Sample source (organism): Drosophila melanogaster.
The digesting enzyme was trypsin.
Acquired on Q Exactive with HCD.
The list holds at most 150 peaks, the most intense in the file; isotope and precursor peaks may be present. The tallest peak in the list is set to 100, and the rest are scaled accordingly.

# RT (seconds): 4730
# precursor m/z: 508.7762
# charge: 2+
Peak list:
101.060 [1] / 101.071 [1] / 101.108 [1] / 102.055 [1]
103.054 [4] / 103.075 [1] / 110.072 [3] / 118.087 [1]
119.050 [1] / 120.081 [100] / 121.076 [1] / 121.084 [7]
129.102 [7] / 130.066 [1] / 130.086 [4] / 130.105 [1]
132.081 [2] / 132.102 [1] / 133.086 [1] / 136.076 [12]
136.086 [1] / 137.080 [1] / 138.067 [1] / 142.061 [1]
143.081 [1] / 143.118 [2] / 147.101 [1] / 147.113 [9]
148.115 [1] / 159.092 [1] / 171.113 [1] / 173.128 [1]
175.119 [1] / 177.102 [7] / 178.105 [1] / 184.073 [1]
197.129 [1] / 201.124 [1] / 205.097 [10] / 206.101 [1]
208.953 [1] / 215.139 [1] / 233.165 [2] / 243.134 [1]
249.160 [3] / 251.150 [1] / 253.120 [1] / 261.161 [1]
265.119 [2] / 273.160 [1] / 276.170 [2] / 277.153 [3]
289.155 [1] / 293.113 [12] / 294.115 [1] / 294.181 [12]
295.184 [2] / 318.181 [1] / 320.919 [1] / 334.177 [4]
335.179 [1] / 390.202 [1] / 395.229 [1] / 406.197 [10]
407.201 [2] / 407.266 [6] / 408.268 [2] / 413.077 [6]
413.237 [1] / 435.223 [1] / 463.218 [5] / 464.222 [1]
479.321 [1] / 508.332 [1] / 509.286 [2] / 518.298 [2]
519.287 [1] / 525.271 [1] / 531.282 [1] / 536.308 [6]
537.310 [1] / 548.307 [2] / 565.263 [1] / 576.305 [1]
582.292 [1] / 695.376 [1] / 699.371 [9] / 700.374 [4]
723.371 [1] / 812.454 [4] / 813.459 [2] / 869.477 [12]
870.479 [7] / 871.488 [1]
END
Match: FGLYELFK (confidence 99%)
Modified residues: none
Calculated monoisotopic mass: 1015.5379 Da
Precursor error: -0.0 ppm
Intensity explained: 87%
Bonds covered: 7 of 7
Protein: Phosphate carrier protein, mitochondrial (Mpcp2, Q9XZE4)
Residues: 135-142
Species: Drosophila melanogaster
Observed mass: 1015.538 Da
Assigned peaks: 101.108 (imm. K), 102.055 (imm. E), 120.081 (imm. F), 121.084 (imm. F M+1), 129.102 (y1-H2O+), 130.086 (y1-NH3+), 130.105 (y1-H2O+ M+1), 136.076 (imm. Y), 137.080 (imm. Y M+1), 143.118 (internal GL-CO), 147.113 (y1+), 148.115 (y1+ M+1), 171.113 (internal GL), 177.102 (a2+), 178.105 (a2+ M+1), 205.097 (b2+), 206.101 (b2+ M+1), 215.139 (internal EL-CO), 233.165 (internal LF-CO), 243.134 (internal EL), 261.161 (internal LF), 265.119 (internal YE-CO), 276.170 (y2-H2O+), 277.153 (y2-NH3+), 293.113 (internal YE), 294.115 (internal YE M+1), 294.181 (y2+), 295.184 (y2+ M+1), 318.181 (b3+), 334.177 (internal GLY), 335.179 (internal GLY M+1), 390.202 (internal ELF), 406.197 (internal LYE), 407.201 (internal LYE M+1), 407.266 (y3+), 408.268 (y3+ M+1), 463.218 (internal GLYE), 464.222 (internal GLYE M+1), 518.298 (y4-H2O+), 536.308 (y4+), 537.310 (y4+ M+1), 695.376 (a6+), 699.371 (y5+), 700.374 (y5+ M+1), 723.371 (b6+), 812.454 (y6+), 813.459 (y6+ M+1), 869.477 (y7+), 870.479 (y7+ M+1), 871.488 (y7+ M+2)